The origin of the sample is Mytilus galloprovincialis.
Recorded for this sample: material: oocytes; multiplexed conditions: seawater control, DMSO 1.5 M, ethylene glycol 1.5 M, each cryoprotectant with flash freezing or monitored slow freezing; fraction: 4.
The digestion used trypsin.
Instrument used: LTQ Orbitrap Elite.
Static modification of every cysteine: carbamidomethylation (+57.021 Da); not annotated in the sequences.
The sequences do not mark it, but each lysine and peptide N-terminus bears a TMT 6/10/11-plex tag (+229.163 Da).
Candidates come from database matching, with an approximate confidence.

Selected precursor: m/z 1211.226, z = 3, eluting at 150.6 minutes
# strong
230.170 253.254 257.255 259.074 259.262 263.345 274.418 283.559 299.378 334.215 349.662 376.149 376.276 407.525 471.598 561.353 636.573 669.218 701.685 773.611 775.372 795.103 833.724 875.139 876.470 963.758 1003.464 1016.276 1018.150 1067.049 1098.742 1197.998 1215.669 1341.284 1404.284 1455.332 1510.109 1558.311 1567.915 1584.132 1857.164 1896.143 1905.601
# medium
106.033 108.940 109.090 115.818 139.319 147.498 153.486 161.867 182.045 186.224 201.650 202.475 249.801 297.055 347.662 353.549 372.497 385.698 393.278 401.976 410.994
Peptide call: SNTQDNNPYDAESSMQYSLYAFSNNGQK (tentative)
Peak labels:
y1: 376.276
y3: 561.353
y6: 876.470
b5: 775.372
b7: 1003.464
tag ion: 230.170